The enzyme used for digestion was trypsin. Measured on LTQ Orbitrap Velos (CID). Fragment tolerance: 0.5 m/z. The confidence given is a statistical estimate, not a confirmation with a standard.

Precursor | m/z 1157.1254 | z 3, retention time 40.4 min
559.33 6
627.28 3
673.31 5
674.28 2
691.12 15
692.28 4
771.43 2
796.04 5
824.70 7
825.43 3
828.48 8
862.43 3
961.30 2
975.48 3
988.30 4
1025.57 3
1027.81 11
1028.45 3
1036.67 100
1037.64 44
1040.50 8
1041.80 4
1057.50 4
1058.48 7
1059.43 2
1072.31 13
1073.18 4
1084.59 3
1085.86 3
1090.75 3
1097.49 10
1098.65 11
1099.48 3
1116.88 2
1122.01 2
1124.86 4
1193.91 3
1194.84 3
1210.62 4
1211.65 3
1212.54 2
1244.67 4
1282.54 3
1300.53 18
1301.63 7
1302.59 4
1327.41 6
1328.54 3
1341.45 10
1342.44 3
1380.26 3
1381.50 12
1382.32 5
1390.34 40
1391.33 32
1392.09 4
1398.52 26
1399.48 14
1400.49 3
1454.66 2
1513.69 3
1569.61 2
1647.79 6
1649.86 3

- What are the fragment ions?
  559.33: y5
771.43: y7
828.48: y8
1040.50: y10
1097.49: y11
1210.62: y12
1647.79: y17
1036.67: y21++
1072.31: y22++
1390.34: y28++
1454.66: y29++
1649.86: y33++
1327.41: b14
1398.52: b15
673.31: b8-H2O
1300.53: b15-H3PO4
1211.65: y12 M+1
1301.63: b15-H3PO4 M+1
1328.54: b14 M+1
1399.48: b15 M+1

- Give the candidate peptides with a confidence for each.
  GGGGDM[Oxidation]AEPS[Phospho]EAGDAPPDDGPPGELGPDGPDGPEEK
P(correct): 99%

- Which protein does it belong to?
  U1 small nuclear ribonucleoprotein 70 kDa (SNRNP70, P08621), residues 311 to 346.

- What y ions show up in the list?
  y5, y7, y8, y10, y11, y12, y17, y21, y22, y28, y29 and y33.

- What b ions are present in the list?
  b14 and b15.

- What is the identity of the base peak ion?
  You are looking at y21++ at m/z 1036.67, which corresponds to the last 21 residues (PPDDGPPGELGPDGPDGPEEK), charge 2+.